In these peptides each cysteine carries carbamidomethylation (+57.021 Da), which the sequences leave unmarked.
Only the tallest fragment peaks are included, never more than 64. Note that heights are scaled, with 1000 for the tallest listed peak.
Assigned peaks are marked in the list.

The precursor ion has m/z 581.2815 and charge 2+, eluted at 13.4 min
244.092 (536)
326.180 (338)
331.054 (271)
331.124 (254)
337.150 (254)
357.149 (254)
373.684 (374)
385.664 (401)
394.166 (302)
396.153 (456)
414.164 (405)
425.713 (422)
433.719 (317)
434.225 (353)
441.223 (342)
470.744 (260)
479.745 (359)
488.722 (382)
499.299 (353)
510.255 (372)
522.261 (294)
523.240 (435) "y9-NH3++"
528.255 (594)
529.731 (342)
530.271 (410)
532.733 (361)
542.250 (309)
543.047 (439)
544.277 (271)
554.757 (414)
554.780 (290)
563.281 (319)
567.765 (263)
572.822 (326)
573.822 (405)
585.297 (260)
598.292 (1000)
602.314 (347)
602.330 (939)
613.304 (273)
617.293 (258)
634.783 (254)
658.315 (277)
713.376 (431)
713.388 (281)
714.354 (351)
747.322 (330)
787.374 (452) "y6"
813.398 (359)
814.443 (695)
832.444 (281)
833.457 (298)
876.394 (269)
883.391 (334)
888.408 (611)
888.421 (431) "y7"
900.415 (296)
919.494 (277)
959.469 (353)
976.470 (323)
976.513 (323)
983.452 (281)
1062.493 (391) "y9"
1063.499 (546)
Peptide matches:
1. VSSTNEHYPK: very likely, 90%
Molecular formula: C50H76N14O18
Calculated mass: 1160.5462 Da
Intensity explained: 7%
Cleavages seen: 3 of 9
Organism: Candidatus Lokiarchaeum
Neutral mass: 1160.548 Da
Order not fixed by the main ion series: N5-K10

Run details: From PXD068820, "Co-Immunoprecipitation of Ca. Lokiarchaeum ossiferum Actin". The sample was prepared from Candidatus Lokiarchaeum ossiferum. Recorded for this sample: material: formaldehyde-crosslinked cell lysate; treatment: IgG beads (control); extract: immunoprecipitation, on-bead digest. Protease: trypsin. Instrument: timsTOF HT.